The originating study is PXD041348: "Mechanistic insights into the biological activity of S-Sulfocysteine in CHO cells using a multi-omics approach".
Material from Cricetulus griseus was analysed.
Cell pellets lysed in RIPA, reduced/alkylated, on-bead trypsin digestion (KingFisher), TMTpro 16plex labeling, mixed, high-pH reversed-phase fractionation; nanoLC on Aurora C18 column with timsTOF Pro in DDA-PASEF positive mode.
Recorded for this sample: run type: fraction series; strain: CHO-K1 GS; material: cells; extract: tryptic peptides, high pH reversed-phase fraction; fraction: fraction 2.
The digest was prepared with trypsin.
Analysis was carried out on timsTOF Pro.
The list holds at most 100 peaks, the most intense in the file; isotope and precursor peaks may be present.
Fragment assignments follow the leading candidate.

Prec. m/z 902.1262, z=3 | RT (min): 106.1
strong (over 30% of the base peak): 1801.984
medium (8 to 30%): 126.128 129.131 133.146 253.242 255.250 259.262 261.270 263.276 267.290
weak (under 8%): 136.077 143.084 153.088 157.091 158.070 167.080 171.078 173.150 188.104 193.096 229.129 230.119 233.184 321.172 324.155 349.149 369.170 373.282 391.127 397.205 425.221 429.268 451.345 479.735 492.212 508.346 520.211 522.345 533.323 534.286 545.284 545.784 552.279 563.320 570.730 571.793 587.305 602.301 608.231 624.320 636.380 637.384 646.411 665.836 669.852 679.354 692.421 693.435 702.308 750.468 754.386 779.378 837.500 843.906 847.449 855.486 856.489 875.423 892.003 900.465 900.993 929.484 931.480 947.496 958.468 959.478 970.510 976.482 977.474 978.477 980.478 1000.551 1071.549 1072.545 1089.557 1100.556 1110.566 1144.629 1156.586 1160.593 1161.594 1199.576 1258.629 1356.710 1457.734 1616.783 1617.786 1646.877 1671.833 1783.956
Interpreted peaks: 637.384: y(3)+, 750.468: y(4)+, 837.500: y(5)+, 1000.551: y(6)+, 1144.629: y(8)+, 1356.710: y(10)+, 1457.734: y(11)+, 552.279: b(2)+, 875.423: b(5)+, 976.482: b(6)+, 1089.557: b(7)+, 1160.593: b(8)+, 669.852: y(10)-H2O++, 958.468: b(6)-H2O+, 1071.549: b(7)-H2O+, 136.077: immonium Y, 126.128: reporter ion, 129.131: reporter ion, 133.146: reporter ion, 1072.545: b(7)-H2O+ 13C, 1161.594: b(8)+ 13C
Ranking: {"[+304.2071]-C[+57.0215]SPPETLASTPDSGYSIDAK[+304.2071]": "90%"}
Formula: C104[13C]14H188N24[15N]4O41S
Calculated monoisotopic mass: 2703.3559 Da
Error: +0.3 ppm
Matched intensity: 23%
Backbone bonds with an ion: 12 of 19
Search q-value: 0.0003
Apparently also in the isolation window: [+304.2071]-LDLGEDYPSGK[+304.2071] [z=2] - 533.323: b(2)+, 646.411: b(3)+, 692.421: y(4)+, 855.486: y(5)+, 947.496: b(6)+, 970.510: y(6)+, 1110.566: b(7)+, 1156.586: y(8)+